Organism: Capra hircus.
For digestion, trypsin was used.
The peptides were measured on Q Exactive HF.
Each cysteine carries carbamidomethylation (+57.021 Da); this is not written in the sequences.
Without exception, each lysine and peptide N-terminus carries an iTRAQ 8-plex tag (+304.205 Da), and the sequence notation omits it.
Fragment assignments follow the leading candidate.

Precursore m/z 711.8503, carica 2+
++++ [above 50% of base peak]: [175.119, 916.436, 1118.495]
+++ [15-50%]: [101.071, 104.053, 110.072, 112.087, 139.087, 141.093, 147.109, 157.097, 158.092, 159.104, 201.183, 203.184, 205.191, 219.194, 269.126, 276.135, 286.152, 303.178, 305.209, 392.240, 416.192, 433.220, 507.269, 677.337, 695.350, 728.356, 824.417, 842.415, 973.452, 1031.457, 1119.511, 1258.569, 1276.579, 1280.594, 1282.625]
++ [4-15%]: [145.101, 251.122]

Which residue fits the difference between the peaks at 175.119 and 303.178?
A gap of 128.059 fits glutamine (Q), residue mass 128.059.

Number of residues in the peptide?
The peptide is 9 residues long.

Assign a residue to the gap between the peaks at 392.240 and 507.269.
Gap 115.029: aspartate (D), residue mass 115.027.

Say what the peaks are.
175.12 -> y1+ | 303.18 -> y2+ | 728.36 -> y5+ | 916.44 -> y7+ | 1031.46 -> y8+ | 392.24 -> b1+ | 507.27 -> b2+ | 695.35 -> b4+ | 842.42 -> b5+ | 973.45 -> b6+ | 158.09 -> y1-NH3+ | 286.15 -> y2-NH3+ | 433.22 -> y3-NH3+ | 677.34 -> b4-H2O+ | 824.42 -> b5-H2O+ | 276.14 -> int(FQ) | 101.07 -> immonium Q | 104.05 -> immonium M | 112.09 -> immonium R-NH3 | 305.21 -> tag ion

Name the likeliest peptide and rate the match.
SDTSFMFQR (confident)

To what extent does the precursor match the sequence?
The deviation from the calculated m/z of 711.8531 is -3.9 ppm.

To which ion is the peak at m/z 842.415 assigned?
m/z 842.415 corresponds to b5+, i.e. the first 5 residues (SDTSF), charge 1+.

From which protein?
Annexin (A0A8C2NUZ1), residues 144 to 152; it is shared, with other genes numbering 2.

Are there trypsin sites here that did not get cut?
Count: 0.